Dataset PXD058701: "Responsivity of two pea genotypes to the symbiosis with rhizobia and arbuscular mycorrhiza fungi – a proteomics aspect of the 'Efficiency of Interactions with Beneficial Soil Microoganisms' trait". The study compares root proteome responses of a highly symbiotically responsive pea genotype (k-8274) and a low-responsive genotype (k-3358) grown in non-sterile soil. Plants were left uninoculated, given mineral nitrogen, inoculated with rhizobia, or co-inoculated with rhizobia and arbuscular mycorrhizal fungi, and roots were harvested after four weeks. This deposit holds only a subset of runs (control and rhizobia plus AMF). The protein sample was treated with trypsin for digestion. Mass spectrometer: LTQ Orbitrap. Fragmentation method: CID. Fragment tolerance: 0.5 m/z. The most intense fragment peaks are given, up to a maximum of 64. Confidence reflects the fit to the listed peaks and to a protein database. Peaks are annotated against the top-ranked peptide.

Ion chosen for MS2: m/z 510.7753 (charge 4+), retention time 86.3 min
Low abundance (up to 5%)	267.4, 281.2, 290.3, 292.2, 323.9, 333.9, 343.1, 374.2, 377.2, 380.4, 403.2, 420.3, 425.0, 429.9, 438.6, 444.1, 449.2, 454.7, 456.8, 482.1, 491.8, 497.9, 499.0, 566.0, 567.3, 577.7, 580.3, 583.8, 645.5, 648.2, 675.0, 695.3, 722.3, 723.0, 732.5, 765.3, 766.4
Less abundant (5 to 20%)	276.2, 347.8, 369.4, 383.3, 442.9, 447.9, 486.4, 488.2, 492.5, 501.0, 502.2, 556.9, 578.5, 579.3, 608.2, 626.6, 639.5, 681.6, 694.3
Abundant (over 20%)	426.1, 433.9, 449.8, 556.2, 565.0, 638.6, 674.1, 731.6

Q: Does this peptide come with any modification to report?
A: No.

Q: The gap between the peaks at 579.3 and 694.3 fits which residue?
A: Peak-to-peak difference 115.0; matches aspartate (D), residue mass 115.0.

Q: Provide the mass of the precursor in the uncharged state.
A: 2039.072 Da, found by subtracting 1.00728 from the m/z and multiplying the difference by 4.

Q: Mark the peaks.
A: y9^2+ = 501.0; y10^2+ +Q = 565.0; y11^2+ +F = 638.6; y11^3+ = 426.1; y12^2+ +A = 674.1; y12^3+ = 449.8; y13^2+ +D = 731.6; y13^3+ = 488.2; b2 +YK = 292.2; b5 +SSL = 579.3; b6 +D = 694.3; b6^2+ = 347.8; b7 +A = 765.3; b7^2+ = 383.3; b5 13C = 580.3; b6 13C = 695.3

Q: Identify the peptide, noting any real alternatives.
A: YKSSLDAFQQILKNEGAK (confident)

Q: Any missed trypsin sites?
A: Uncut after K2 and K13; total 2.

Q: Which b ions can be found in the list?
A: b2, b5, b6 and b7.

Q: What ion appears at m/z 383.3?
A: The peak at m/z 383.3 belongs to b7^2+, i.e. the first 7 residues (YKSSLDA), charge 2+.